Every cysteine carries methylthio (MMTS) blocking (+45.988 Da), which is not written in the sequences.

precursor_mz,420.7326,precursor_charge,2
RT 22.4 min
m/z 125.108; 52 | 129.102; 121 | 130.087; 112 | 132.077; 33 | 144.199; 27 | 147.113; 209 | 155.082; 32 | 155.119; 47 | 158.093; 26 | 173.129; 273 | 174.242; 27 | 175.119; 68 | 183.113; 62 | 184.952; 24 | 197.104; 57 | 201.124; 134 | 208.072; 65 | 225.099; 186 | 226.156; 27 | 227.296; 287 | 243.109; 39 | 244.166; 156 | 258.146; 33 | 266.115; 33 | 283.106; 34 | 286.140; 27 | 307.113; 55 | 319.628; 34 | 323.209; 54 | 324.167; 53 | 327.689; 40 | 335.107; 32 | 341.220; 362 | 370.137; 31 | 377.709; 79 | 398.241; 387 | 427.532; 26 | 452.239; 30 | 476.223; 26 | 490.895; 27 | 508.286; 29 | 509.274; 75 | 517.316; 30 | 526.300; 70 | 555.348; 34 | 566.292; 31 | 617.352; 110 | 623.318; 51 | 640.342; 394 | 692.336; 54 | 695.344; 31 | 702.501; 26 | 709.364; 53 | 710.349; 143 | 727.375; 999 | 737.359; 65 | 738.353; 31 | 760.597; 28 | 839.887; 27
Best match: LSNQGPPK
Confidence: confident
Competing matches: nothing close
PTMs: none; Chemical formula: C36H61N11O12; Calculated monoisotopic mass: 839.4501 Da; Error: +0.6 ppm; Specificity: one end was not made by the enzyme; Order taken from the database: none
Annotation: y1-H2O (129.10); y1-NH3 (130.09); y1 (147.11); internal GP (155.08); a2 (173.13); b2-H2O (183.11); b2 (201.12); y2-H2O (226.16); internal NQ (243.11); y2 (244.17); y3-H2O (323.21); y3 (341.22); y4 (398.24); y5-NH3 (509.27); y5 (526.30); y6-NH3 (623.32); y6 (640.34); y7-H2O (709.36); y7-NH3 (710.35); y7 (727.38)

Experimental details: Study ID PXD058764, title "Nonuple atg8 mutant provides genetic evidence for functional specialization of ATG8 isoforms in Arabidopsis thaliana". Species of origin: Arabidopsis thaliana. Recorded for this sample: strain: Col-0; material: seedlings, 7-day-old; extract: streptavidin pull-down of biotinylated proteins, on-bead trypsin digest. Proteolysis: trypsin. Instrument used: Orbitrap Exploris 480. Fragmentation used: HCD.